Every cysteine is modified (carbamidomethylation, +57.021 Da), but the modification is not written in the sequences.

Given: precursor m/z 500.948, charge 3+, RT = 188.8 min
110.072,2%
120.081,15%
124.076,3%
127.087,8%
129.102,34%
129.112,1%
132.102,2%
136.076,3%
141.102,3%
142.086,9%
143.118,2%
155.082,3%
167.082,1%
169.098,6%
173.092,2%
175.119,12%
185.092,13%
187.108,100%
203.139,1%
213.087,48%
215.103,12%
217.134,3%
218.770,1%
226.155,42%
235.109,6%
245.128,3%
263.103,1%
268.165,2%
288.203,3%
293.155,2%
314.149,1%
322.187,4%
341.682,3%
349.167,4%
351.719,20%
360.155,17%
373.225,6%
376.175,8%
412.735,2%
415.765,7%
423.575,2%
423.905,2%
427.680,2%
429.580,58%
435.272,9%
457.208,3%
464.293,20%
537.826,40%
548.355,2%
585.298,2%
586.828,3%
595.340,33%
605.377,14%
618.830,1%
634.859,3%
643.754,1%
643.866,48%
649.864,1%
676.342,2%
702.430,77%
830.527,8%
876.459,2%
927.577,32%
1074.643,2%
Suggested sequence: DVPDFPKPGILFR
Conf.: 99%
Could also be: none found
Mods: none | Formula: C72H109N17O18 | Bonds covered: 11 of 12 | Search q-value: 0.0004 | Precursor neutral mass: 1499.822 Da
Fragment ions:
- 187.108: a2
- 702.430: y6
- 429.580: y11 3+
- 213.087: internal PD
- 643.866: y11 2+
- 226.155: internal PK
- 537.826: y9 2+
- 595.340: y10 2+
- 927.577: y8
- 464.293: y8 2+
- 351.719: y6 2+
- 360.155: internal PDF
- 120.081: immonium F
- 605.377: y5
- 185.092: internal PD-CO
- 215.103: b2
- 175.119: y1
- 435.272: y3
- 830.527: y7
- 127.087: internal PG-CO
- 415.765: y7 2+
- 373.225: internal FPK
- 235.109: internal DF-CO
- 322.187: y2
- 217.134: internal FP-CO
- 634.859: y11-H2O 2+
- 457.208: internal PDFP
- 155.082: internal PG
- 245.128: internal FP
- 586.828: y10-NH3 2+
- 548.355: y4
- 1074.643: y9
- 268.165: internal PGI
- 129.112: immonium R
- 263.103: internal DF

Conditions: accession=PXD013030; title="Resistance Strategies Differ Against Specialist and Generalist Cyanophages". Sample conditions: organism: Synechococcus; treatment: cyanophage infection. Proteins were cut into peptides with trypsin. Instrument: Q Exactive; fragmentation: HCD.